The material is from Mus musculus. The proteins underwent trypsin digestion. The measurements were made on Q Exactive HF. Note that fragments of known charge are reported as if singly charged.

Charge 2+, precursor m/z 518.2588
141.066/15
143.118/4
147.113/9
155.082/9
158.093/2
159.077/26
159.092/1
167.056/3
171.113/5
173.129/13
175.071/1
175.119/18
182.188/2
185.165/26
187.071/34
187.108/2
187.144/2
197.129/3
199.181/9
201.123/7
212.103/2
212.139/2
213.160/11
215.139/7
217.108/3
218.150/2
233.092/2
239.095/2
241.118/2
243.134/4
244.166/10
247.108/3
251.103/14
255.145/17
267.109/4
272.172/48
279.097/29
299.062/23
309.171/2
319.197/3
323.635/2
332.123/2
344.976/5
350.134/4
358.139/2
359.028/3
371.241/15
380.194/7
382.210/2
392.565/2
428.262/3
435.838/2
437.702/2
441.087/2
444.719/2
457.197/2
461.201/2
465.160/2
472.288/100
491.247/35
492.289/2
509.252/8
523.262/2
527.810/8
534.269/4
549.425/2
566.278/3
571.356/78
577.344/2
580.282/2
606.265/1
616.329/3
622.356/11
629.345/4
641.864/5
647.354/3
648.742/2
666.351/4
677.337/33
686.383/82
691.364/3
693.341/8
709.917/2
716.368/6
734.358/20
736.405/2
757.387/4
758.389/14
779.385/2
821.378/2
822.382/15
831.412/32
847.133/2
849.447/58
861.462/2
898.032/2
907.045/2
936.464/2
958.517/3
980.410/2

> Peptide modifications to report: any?
None.

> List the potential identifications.
GEYDVTVPR
Assignment confidence: 0.99

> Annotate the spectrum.
mz,ion
158.093,y1-NH3
159.077,a2
173.129,internal VT-CO
175.119,y1
187.071,b2
197.129,internal VP
201.123,internal VT
251.103,internal YD-CO
255.145,y2-NH3
272.172,y2
279.097,internal YD
332.123,b3-H2O
350.134,b3
371.241,y3
465.160,b4
472.288,y4
509.252,prec-H2O 2+
571.356,y5
686.383,y6
849.447,y7

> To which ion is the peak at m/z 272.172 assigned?
The signal at m/z 272.172 corresponds to y2, namely the last 2 residues (PR), charge 1+.

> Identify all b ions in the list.
b2, b3 and b4.

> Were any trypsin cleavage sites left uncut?
Missed sites: 0.

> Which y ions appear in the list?
y1, y2, y3, y4, y5, y6 and y7.